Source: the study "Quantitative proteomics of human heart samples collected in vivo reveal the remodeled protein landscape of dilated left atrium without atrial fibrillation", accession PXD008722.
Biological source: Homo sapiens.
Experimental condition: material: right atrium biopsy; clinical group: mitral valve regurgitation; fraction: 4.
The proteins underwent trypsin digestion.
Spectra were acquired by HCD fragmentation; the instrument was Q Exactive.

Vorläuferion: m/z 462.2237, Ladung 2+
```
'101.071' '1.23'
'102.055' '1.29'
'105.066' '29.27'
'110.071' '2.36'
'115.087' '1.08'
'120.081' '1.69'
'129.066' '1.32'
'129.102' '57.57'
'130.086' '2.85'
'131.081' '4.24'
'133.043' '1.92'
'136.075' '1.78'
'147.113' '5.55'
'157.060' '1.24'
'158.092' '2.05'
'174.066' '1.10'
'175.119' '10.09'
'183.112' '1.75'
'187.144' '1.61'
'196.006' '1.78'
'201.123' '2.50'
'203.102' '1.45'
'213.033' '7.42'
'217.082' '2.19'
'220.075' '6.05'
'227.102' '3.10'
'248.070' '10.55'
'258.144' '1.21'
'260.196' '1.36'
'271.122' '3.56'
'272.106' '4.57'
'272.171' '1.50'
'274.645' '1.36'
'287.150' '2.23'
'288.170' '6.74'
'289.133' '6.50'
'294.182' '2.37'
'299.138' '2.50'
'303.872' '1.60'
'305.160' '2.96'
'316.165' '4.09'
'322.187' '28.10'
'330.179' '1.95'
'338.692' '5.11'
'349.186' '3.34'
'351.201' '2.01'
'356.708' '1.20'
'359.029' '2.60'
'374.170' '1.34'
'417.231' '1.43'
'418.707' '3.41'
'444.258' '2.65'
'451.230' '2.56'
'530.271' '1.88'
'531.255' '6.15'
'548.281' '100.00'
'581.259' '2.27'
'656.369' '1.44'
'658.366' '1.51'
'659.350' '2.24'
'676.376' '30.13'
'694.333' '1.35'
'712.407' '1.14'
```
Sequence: SC(cam)KPEFR
Chance of being right: 99%
PTMs: carbamidomethylation on C2; Mass error: -0.3 ppm; Explained intensity: 56%; Cleavages seen: 6 of 6; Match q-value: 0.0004; Species: Homo sapiens; Precursor neutral mass: 922.433 Da
Peak labels:
102.055,Imm-E
120.081,Imm-F
133.043,Imm-C(cam)
158.092,y_1-NH3
175.119,y_1
220.075,a_2
227.102,internal PE
248.070,b_2
274.645,y_4²⁺
289.133,internal C(cam)K
305.160,y_2-NH3
322.187,y_2
330.179,y_5-NH3²⁺
338.692,y_5²⁺
374.170,internal PEF
418.707,y_6²⁺
451.230,y_3
530.271,y_4-H2O
531.255,y_4-NH3
548.281,y_4
658.366,y_5-H2O
659.350,y_5-NH3
676.376,y_5